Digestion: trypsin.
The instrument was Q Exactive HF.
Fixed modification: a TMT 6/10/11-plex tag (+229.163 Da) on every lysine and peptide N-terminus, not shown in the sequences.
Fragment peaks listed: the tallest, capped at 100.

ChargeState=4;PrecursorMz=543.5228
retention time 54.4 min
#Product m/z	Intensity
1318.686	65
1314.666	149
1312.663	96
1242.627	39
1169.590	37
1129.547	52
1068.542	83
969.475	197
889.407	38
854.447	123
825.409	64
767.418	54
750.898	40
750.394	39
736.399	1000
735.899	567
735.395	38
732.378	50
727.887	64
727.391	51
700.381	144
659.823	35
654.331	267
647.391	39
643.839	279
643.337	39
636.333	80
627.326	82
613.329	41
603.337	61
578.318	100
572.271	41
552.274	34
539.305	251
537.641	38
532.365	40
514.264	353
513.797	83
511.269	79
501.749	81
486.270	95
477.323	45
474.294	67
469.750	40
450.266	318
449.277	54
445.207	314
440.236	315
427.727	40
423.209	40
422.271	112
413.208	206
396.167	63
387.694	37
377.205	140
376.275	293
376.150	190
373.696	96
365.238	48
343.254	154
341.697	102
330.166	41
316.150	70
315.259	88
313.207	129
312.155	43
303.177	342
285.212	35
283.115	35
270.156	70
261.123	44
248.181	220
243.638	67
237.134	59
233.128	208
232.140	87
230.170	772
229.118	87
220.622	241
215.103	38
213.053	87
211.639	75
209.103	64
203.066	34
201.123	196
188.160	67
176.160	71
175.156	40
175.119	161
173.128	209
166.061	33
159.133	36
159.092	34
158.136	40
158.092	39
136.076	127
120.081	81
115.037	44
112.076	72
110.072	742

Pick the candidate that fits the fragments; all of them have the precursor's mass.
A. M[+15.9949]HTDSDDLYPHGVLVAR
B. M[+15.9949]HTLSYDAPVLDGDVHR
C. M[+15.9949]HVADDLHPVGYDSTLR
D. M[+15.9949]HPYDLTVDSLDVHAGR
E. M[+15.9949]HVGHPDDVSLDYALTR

D: M[+15.9949]HPYDLTVDSLDVHAGR.

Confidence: 99%
What each peak is: whole tag 230.170 | H immonium 110.072 | b2 514.264 | y3 303.177 | b2-CH4SO 450.266 | y4 440.236 | b5++ 445.207 | y6 654.331 | y5 539.305 | y4++ 220.622 | y9 969.475 | internal-PYD 376.150 | y1 175.119 | b1 377.205 | Y immonium 136.076 | y8 854.447 | a2 486.270 | y2 232.140 | y10 1068.542 | b6++ 501.749 | y5++ 270.156 | internal-TVD 316.150 | b5-CH4SO 825.409 | y7 767.418 | internal-DLT-H2O 312.155 | internal-DLT 330.166 | y8++ 427.727 | y4-NH3 423.209 | y7-NH3 750.394 | y1-NH3 158.092 | b5 889.407 | y11 1169.590 | b4++ 387.694 | b7++ 552.274